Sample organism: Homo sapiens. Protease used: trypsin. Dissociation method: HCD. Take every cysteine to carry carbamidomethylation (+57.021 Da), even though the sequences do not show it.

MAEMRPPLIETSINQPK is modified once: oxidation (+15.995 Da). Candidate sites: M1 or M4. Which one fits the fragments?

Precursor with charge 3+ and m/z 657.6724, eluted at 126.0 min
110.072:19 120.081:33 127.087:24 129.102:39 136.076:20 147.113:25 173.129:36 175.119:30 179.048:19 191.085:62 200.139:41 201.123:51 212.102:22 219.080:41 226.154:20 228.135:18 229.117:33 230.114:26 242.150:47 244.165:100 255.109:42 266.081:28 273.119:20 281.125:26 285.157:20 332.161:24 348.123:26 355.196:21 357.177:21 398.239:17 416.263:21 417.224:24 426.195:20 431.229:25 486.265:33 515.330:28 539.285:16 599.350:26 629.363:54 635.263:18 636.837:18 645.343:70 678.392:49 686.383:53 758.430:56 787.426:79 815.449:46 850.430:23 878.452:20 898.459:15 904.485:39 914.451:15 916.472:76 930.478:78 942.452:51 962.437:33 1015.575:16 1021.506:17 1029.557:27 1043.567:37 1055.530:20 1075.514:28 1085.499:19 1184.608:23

Judged by b2+ at 219.080 and b3+ at 348.123, the fit is to M1 and not to M4. Position of the modification: M1. Written out: M(ox)AEMRPPLIETSINQPK.

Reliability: firm
Assigned peaks: 129.10: y1-H2O+; 147.11: y1+; 191.09: a2+; 219.08: b2+; 226.15: y2-H2O+; 244.17: y2+; 348.12: b3+; 355.20: y3-NH3+; 486.27: y4+; 599.35: y5+; 635.26: b5+; 686.38: y6+; 787.43: y7+; 878.45: b8-CH4SO+; 898.46: y8-H2O+; 916.47: y8+; 942.45: b8+; 1029.56: y9+; 1055.53: b9+